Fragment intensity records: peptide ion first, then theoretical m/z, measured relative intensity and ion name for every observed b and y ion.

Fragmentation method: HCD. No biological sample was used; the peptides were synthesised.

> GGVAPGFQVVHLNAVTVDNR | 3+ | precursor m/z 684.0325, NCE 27
    214.119(38) [b3]
    285.156(15) [b4]
    289.162(9) [y2]
    404.189(1) [y3]
    503.257(2) [y4]
    569.802(2) [y10^2]
    581.822(1) [b12^2]
    604.305(8) [y5]
    619.336(2) [y11^2]
    668.870(2) [y12^2]
    703.373(3) [y6]
    723.896(1) [b15^2]
    732.900(4) [y13^2]
    774.410(3) [y7]
    806.434(4) [y14^2]
    834.944(10) [y15^2]
    883.471(100) [y16^2]
    888.453(6) [y8]
    918.989(10) [y17^2]
    1001.537(3) [y9]
    1138.596(5) [y10]
    1162.637(1) [b12]
    1237.665(3) [y11]

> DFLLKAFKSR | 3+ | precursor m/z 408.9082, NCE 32
    175.119(9) [y1]
    195.627(1) [y3^2]
    262.151(19) [y2]
    263.103(26) [b2]
    269.161(3) [y4^2]
    304.679(7) [y5^2]
    368.727(87) [y6^2]
    376.187(4) [b3]
    390.246(24) [y3]
    418.239(3) [b7^2]
    425.269(73) [y7^2]
    481.811(61) [y8^2]
    537.314(40) [y4]
    555.345(6) [y9^2]
    608.352(100) [y5]
    688.403(1) [b6]
    736.446(42) [y6]
    849.531(6) [y7]

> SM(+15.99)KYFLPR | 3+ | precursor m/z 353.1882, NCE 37
    136.589(4) [y2^2]
    175.119(73) [y1]
    235.075(9) [b2]
    272.172(100) [y2]
    363.170(4) [b3]
    385.256(17) [y3]
    412.245(1) [y6^2]
    526.233(6) [b4]
    532.324(15) [y4]
    695.388(10) [y5]

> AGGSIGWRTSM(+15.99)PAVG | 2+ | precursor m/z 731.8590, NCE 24
    175.108(6) [y2]
    273.119(5) [b4]
    343.198(46) [y4]
    386.203(6) [b5]
    443.225(2) [b6]
    490.233(3) [y5]
    560.764(22) [b11^2]
    595.803(2) [y11^2]
    609.290(15) [b12^2]
    629.304(3) [b7]
    644.809(100) [b13^2]
    678.313(2) [y7]
    694.343(60) [b14^2]
    785.405(5) [b8]
    834.414(5) [y8]
    886.453(3) [b9]
    973.485(7) [b10]
    1020.493(5) [y9]
    1077.515(22) [y10]
    1120.520(61) [b11]
    1190.599(2) [y11]
    1288.610(6) [b13]

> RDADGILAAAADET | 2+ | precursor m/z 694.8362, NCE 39
    120.066(17) [y1]
    249.108(4) [y2]
    272.135(8) [b2]
    343.172(5) [b3]
    364.135(2) [y3]
    371.198(52) [b7^2]
    406.717(45) [b8^2]
    442.235(9) [b9^2]
    458.199(72) [b4]
    477.754(1) [b10^2]
    515.221(25) [b5]
    628.305(100) [b6]
    741.389(85) [b7]
    812.426(67) [b8]
    883.463(42) [b9]
    954.500(22) [b10]
    1025.537(9) [b11]
    1140.564(22) [b12]

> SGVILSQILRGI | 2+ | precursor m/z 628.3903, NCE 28
    145.061(2) [b2]
    189.123(4) [y2]
    244.129(72) [b3]
    345.224(29) [y3]
    357.213(53) [b4]
    393.745(1) [y7^2]
    450.287(2) [y8^2]
    458.309(21) [y4]
    470.297(23) [b5]
    506.829(10) [y9^2]
    534.332(8) [b10^2]
    556.364(2) [y10^2]
    557.329(5) [b6]
    562.843(3) [b11^2]
    571.393(18) [y5]
    685.388(5) [b7]
    699.451(22) [y6]
    786.483(100) [y7]
    798.472(7) [b8]
    899.567(78) [y8]
    911.556(3) [b9]
    1012.651(28) [y9]
    1067.657(4) [b10]
    1124.679(3) [b11]

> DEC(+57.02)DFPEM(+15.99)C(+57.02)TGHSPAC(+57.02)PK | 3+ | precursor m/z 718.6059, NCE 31
    147.113(9) [y1]
    244.166(36) [y2]
    245.077(30) [b2]
    404.196(7) [y3]
    405.107(11) [b3]
    520.134(14) [b4]
    557.742(4) [y10^2]
    572.286(19) [y5]
    631.260(14) [y11^2]
    659.318(14) [y6]
    667.203(3) [b5]
    695.781(11) [y12^2]
    744.307(100) [y13^2]
    796.377(2) [y7]
    817.842(31) [y14^2]
    853.398(8) [y8]
    875.355(12) [y15^2]
    954.446(7) [y9]
    955.370(4) [y16^2]
    1114.477(3) [y10]

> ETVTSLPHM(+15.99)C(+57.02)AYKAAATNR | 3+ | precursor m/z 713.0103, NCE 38
    175.119(32) [y1]
    231.098(46) [b2]
    289.162(6) [y2]
    330.166(6) [b3]
    366.212(3) [y7^2]
    390.210(17) [y3]
    461.247(28) [y4]
    532.284(56) [y5]
    563.277(6) [y10^2]
    603.321(100) [y6]
    636.795(25) [y11^2]
    705.324(42) [y12^2]
    731.416(56) [y7]
    753.851(77) [y13^2]
    894.479(44) [y8]
    904.433(6) [y16^2]
    965.516(45) [y9]
    1125.547(65) [y10]
    1272.582(6) [y11]

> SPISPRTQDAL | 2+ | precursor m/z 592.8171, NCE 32
    132.102(7) [y1]
    185.092(32) [b2]
    203.139(4) [y2]
    298.176(17) [b3]
    385.208(12) [b4]
    491.751(10) [b9^2]
    527.270(5) [b10^2]
    549.301(15) [y10^2]
    703.373(2) [y6]
    800.426(59) [y7]
    867.468(4) [b8]
    887.458(100) [y8]
    982.495(15) [b9]
    1000.542(43) [y9]
    1053.532(8) [b10]
    1097.595(2) [y10]